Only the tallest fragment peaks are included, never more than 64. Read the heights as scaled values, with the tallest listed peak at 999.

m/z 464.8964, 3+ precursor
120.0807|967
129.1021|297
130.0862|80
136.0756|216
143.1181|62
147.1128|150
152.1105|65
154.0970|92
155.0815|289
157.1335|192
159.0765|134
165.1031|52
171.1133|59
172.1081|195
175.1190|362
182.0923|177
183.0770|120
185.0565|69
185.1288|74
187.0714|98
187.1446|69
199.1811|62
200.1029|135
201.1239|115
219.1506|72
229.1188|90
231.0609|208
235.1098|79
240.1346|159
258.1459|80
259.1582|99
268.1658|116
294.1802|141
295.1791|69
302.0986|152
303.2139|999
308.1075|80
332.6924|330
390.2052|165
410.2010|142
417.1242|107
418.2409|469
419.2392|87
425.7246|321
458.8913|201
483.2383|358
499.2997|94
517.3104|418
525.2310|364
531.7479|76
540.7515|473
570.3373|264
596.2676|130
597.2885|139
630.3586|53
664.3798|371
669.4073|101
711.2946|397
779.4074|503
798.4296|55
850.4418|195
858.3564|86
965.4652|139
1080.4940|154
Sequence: QAIDN(+0.98)ADFVDKR, probability 0.99
Mods: deamidation on N5; Elemental formula: C59H93N17O22; Explained intensity: 78%; From protein: Sushi domain-containing protein (A0A8C4NNZ1); Location: 397-408; Neutral mass: 1391.667 Da; Order not shown by the fragments: Q1-A2
Ions assigned:
120.0807|967 imm(F)
129.1021|297 ?
130.0862|80 ?
136.0756|216 ?
143.1181|62 ?
147.1128|150 ?
152.1105|65 y2++
154.0970|92 ?
155.0815|289 ?
157.1335|192 int(AI-CO)
159.0765|134 int(N(+0.98)A-CO)
165.1031|52 ?
171.1133|59 ?
172.1081|195 a2+
175.1190|362 y1+
182.0923|177 b2-H2O+
183.0770|120 b2-NH3+
185.0565|69 ?
185.1288|74 int(AI)
187.0714|98 int(N(+0.98)A)
187.1446|69 ?
199.1811|62 ?
200.1029|135 b2+
201.1239|115 int(ID-CO)
219.1506|72 ?
229.1188|90 int(ID)
231.0609|208 int(DN(+0.98))
235.1098|79 ?
240.1346|159 ?
258.1459|80 ?
259.1582|99 y4++
268.1658|116 ?
294.1802|141 ?
295.1791|69 b3-H2O+
302.0986|152 int(DN(+0.98)A)
303.2139|999 y2+
308.1075|80 ?
332.6924|330 y5++
390.2052|165 y6++
410.2010|142 b4-H2O+
417.1242|107 int(DN(+0.98)AD)
418.2409|469 y3+
419.2392|87 ?
425.7246|321 y7++
458.8913|201 precursor-H2O+++
483.2383|358 y8++
499.2997|94 y4-H2O+
517.3104|418 y4+
525.2310|364 b5-H2O+
531.7479|76 y9-H2O++
540.7515|473 y9++
570.3373|264 ?
596.2676|130 b6-H2O+
597.2885|139 y10++
630.3586|53 ?
664.3798|371 y5+
669.4073|101 ?
711.2946|397 b7-H2O+
779.4074|503 y6+
798.4296|55 ?
850.4418|195 y7+
858.3564|86 b8-H2O+
965.4652|139 y8+
1080.4940|154 y9+

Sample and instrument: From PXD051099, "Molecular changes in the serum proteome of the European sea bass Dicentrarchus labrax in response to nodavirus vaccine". The sample comes from Dicentrarchus labrax. Experimental condition: material: blood serum. Digest: trypsin. Measurements were performed with Orbitrap Exploris 480 as the instrument.